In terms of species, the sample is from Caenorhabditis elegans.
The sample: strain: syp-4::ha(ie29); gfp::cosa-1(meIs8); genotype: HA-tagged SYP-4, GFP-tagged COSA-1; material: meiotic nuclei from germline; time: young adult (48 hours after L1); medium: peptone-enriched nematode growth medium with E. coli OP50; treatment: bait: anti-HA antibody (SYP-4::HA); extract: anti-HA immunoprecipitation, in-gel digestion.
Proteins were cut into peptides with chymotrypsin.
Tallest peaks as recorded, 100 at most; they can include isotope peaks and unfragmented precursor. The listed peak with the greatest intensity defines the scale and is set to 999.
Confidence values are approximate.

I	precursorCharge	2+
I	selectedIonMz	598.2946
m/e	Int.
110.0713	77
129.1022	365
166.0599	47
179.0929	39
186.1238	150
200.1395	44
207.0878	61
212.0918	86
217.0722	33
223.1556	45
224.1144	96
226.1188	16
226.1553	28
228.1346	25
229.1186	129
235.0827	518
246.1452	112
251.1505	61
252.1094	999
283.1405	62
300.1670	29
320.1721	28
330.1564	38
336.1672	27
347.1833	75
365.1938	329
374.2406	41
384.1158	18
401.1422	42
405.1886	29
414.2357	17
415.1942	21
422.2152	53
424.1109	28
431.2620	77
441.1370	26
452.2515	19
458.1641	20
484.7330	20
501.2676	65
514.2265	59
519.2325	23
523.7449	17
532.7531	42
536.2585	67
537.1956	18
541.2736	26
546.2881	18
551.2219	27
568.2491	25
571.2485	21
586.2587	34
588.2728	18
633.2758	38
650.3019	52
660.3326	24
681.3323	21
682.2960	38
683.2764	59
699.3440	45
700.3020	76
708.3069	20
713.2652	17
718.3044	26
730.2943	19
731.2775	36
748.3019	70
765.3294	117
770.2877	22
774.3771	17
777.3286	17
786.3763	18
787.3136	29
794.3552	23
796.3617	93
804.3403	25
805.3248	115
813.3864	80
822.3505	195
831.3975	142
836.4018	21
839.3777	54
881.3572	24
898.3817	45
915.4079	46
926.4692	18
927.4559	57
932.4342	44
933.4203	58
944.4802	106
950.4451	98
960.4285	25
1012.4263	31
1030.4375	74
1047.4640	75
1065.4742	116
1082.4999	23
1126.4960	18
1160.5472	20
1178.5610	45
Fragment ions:
- y2+, 246.1452
- y3+, 374.2406
- y4+, 431.2620
- y5+, 546.2881
- y6+, 660.3326
- y7+, 774.3771
- y8+, 831.3975
- y9+, 944.4802
- y10++, 541.2736
- b2+, 252.1094
- b3+, 365.1938
- b4+, 422.2152
- b5+, 536.2585
- b6+, 650.3019
- b7+, 765.3294
- b8+, 822.3505
- b9+, 950.4451
- b10++, 532.7531
- y2-H2O+, 228.1346
- y2-NH3+, 229.1186
- y4-NH3+, 414.2357
- y8-H2O+, 813.3864
- y9-H2O+, 926.4692
- y9-NH3+, 927.4559
- b2-NH3+, 235.0827
- b3-H2O+, 347.1833
- b4-NH3+, 405.1886
- b5-NH3+, 519.2325
- b6-NH3+, 633.2758
- b7-NH3+, 748.3019
- b8-H2O+, 804.3403
- b8-NH3+, 805.3248
- b9-H2O+, 932.4342
- b9-NH3+, 933.4203
- b10-NH3+, 1047.4640
- b10-H2O++, 523.7449
- a2+, 224.1144
- a8+, 794.3552
- int GK, 186.1238
- int HL-CO, 223.1556
- int HL, 251.1505
- int GKN, 300.1670
- int GNND, 401.1422
- int NDGK, 415.1942
- immonium H, 110.0713
Possible identities:
#1 NHLGNNDGKNL | very high
PTMs: none; Chemical formula: C48H78N18O18; Monoisotopic mass: 1194.5741 Da; Mass error: +0.4 ppm; Backbone bonds with an ion: 10 of 10; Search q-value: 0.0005; From protein: Inositol-3-phosphate synthase (inos-1, G5ED01); Neutral mass: 1194.575 Da